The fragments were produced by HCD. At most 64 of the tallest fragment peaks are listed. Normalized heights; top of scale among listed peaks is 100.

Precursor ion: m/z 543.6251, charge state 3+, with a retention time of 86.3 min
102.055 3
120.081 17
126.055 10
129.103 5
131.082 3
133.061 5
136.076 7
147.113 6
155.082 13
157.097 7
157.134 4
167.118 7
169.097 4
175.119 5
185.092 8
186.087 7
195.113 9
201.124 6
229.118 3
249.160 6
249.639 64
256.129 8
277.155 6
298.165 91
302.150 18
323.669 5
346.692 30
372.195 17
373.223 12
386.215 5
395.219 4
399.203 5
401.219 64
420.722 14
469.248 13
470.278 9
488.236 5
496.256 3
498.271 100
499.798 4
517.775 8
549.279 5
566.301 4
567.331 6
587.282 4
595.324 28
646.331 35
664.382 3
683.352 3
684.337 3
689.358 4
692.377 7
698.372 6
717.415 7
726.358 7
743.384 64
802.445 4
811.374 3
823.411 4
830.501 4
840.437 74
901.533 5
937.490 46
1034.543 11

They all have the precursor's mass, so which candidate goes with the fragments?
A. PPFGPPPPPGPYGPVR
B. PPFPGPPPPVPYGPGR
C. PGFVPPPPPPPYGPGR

Option: C; peptide: PGFVPPPPPPPYGPGR.

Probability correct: 99%
Peaks accounted for:
120.08	imm(F)
136.08	imm(Y)
155.08	b2
167.12	int(PP-CO)
175.12	y1
195.11	int(PP)
302.15	b3
323.67	y6 2+
372.20	y7 2+
373.22	a4
386.22	y4
401.22	b4
420.72	y8 2+
469.25	y9 2+
470.28	a5
498.27	b5
517.78	y10 2+
549.28	y5
566.30	y11 2+
567.33	a6
595.32	b6
646.33	y6
664.38	a7
692.38	b7
726.36	y7-NH3
743.38	y7
823.41	y8-NH3
840.44	y8
937.49	y9
1034.54	y10